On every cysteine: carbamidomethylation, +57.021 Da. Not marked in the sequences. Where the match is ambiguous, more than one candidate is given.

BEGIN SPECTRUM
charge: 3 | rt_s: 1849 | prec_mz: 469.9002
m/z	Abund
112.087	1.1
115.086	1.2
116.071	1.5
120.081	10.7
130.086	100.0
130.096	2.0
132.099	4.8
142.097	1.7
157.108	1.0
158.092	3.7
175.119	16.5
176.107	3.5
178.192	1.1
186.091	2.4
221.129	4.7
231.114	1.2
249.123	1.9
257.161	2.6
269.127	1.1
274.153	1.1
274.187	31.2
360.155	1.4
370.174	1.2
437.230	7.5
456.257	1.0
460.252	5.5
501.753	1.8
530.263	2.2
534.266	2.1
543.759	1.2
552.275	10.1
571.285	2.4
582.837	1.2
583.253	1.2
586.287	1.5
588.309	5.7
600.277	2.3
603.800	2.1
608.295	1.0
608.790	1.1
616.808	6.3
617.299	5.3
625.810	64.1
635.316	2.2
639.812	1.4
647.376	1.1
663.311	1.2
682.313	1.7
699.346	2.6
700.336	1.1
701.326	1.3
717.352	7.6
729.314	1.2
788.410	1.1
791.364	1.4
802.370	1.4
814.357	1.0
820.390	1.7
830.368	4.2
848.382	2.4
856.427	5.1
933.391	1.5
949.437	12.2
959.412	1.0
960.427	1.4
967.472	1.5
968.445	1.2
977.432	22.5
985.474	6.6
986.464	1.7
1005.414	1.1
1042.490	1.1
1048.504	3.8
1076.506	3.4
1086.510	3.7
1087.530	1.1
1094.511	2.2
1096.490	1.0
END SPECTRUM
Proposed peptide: (+28.03)-EFTEREQGEVR
Confidence in the match: 0.90
Other contenders: -
Precursor mass error: -0.2 ppm
Species: Mus musculus
Measured neutral mass: 1406.679 Da
Residues whose order the peaks leave open: G8-E9
Fragment ions: 112.09 = imm R-17, 120.08 = imm F, 130.09 = a1, 157.11 = y1-18, 158.09 = y1-17, 175.12 = y1, 221.13 = internal FT-28, 231.11 = internal FT-18, 249.12 = internal FT, 257.16 = y2-17, 274.19 = y2, 437.23 = y7^2+, 460.25 = y4, 501.75 = y8^2+, 534.27 = internal FTER, 543.76 = y9-17^2+, 552.28 = y9^2+, 571.29 = y5-17, 588.31 = y5, 616.81 = y10-18^2+, 625.81 = y10^2+, 699.35 = y6-18, 717.35 = y6, 802.37 = b6-18, 820.39 = b6, 856.43 = y7-17, 985.47 = y8-17, 1086.51 = y9-17

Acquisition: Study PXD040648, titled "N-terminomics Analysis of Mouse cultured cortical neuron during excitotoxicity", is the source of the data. Derived from Mus musculus. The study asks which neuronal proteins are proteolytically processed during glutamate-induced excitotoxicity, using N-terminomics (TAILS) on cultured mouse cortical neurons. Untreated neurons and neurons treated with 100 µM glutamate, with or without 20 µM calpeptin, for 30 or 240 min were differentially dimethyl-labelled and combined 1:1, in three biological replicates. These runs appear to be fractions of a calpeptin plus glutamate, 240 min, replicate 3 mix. Sample conditions: strain: C57BL/6; material: primary cortical neurons (embryonic, 7 days in vitro); medium: neurobasal medium with B27; extract: N-terminal peptide enrichment (TAILS); fraction: fraction 2. Proteins were subjected to digestion with trypsin. Instrument used: LTQ Orbitrap. Fragmentation used: HCD.